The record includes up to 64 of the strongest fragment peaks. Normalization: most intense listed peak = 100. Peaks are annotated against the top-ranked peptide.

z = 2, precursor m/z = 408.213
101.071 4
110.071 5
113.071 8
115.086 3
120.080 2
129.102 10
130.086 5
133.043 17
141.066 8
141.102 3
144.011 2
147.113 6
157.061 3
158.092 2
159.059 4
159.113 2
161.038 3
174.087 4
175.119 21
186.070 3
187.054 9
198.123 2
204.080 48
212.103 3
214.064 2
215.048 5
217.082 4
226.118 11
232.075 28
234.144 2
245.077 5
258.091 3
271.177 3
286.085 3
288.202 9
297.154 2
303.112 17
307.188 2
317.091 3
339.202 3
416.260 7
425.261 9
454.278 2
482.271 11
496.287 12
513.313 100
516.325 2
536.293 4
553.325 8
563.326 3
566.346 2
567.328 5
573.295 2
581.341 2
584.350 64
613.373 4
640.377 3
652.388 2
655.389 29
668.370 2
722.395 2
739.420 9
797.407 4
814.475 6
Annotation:
m/z 175.119: y1
m/z 288.202: y2
m/z 416.260: y3
m/z 513.313: y4
m/z 584.350: y5
m/z 655.389: y6
m/z 232.075: b2
m/z 303.112: b3
m/z 158.092: y1-NH3
m/z 271.177: y2-NH3
m/z 496.287: y4-NH3
m/z 567.328: y5-NH3
m/z 214.064: b2-H2O
m/z 133.043: a1
m/z 204.080: a2
m/z 198.123: internal PQ-CO
m/z 226.118: internal PQ
m/z 297.154: internal APQ
m/z 339.202: internal PQI
m/z 101.071: Imm-Q
Proposed peptide: C(cam)AAPQIR (prob. 99%)
PTMs: carbamidomethylation on C1; Elemental formula: C33H58N12O10S; Calculated mass: 814.4120 Da; Measured neutral mass: 814.411 Da; Order taken from the database: none

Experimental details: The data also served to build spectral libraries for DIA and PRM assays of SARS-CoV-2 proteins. Peptides were produced with trypsin as the protease. The experiment used Orbitrap Fusion Lumos as its mass spectrometer.